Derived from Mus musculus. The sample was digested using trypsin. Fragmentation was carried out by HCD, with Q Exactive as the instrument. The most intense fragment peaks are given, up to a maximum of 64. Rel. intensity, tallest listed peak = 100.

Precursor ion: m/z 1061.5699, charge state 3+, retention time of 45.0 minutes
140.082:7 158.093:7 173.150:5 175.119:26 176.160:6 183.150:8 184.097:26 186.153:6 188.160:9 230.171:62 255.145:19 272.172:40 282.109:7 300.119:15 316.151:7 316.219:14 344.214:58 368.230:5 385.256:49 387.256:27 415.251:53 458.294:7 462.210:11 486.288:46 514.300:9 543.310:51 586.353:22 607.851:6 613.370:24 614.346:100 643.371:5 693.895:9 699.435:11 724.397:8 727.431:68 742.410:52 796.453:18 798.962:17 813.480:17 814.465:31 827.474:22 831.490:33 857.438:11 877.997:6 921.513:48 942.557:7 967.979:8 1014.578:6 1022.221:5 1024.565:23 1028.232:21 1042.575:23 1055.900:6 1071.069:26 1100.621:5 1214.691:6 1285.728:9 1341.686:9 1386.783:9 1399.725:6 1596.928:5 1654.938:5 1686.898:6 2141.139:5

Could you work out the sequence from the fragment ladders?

At charge 3+, a precursor m/z of 1061.5699 gives a neutral mass of 3181.688 Da.

y series | from C-terminus | start H2O + H+ (19.018):
y1 175.119: +156.101 = R
y2 272.172: +97.053 = P
y3 385.256: +113.084 = L/I
y4 514.300: +129.044 = E
y5 613.370: +99.070 = V
y6 742.410: +129.040 = E
y7 857.438: +115.028 = D
y8 1214.691: +357.253 = K(+229.16)
y9 1285.728: +71.037 = A
y10 1386.783: +101.055 = T
y12 1596.928: +210.145 = a gap consistent with L/I + P
y? 2141.139: +544.211 = a gap that this step does not resolve
MH+ - last y ion: 1041.56 = a gap that this step does not resolve

The b ions, taken from the N-terminus, build up from a proton (1.007):
b1 344.214: +343.207 = N with the terminal +229.16
b2 415.251: +71.037 = A
b3 486.288: +71.037 = A
b4 543.310: +57.022 = G
b5 614.346: +71.036 = A
b6 727.431: +113.085 = L/I
b7 814.465: +87.034 = S
b? 1042.575: +228.110 = a gap consistent with D + L/I, or E + V, or M + P
b? 1341.686: +299.111 = a gap that this step does not resolve

Between the cleavages of b 1341.686 and y 1596.928, by the precursor mass: 245.09 = a gap consistent with M + N

The steps fix (+229.16)-NAAGALS{228.110}{299.111}{245.09}{210.145}TAK(+229.16)DEVELPR, where a mass stands for residues that they leave open. L stands for leucine or isoleucine, which have the same mass.

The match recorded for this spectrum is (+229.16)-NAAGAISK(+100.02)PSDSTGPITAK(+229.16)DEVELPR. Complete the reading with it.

Gap 228.110 -> K(+100.02) (228.111)
Gap 299.111 -> PSD (299.112)
Gap 245.09 -> STG (245.101)
Gap 210.145 -> PI (210.137)
Its calculated mass is 3181.687 Da, and the precursor gives 3181.688.

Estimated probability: 90%
Interpreted peaks: 158.093 is y1-NH3, 175.119 is y1, 230.171 is intact tag, 255.145 is y2-NH3, 272.172 is y2, 282.109 is internal PSD-H2O, 300.119 is internal PSD, 316.151 is internal SK(+100.02), 316.219 is a1, 344.214 is b1, 368.230 is y3-NH3, 385.256 is y3, 387.256 is a2, 415.251 is b2, 458.294 is a3, 486.288 is b3, 514.300 is y4, 543.310 is b4, 586.353 is a5, 607.851 is y8^2, 613.370 is y5, 614.346 is b5, 643.371 is y9^2, 693.895 is y10^2, 699.435 is a6, 724.397 is y6-H2O, 727.431 is b6, 742.410 is y6, 796.453 is b7-H2O, 798.962 is y12^2, 814.465 is b7, 827.474 is y13^2, 857.438 is y7, 877.997 is y14^2, 921.513 is y15^2, 1014.578 is a8, 1024.565 is b8-H2O, 1042.575 is b8, 1055.900 is precursor-NH3^3, 1071.069 is y18^2, 1214.691 is y8, 1285.728 is y9, 1341.686 is b11, 1386.783 is y10, 1399.725 is b23^2, 1596.928 is y12, 2141.139 is y18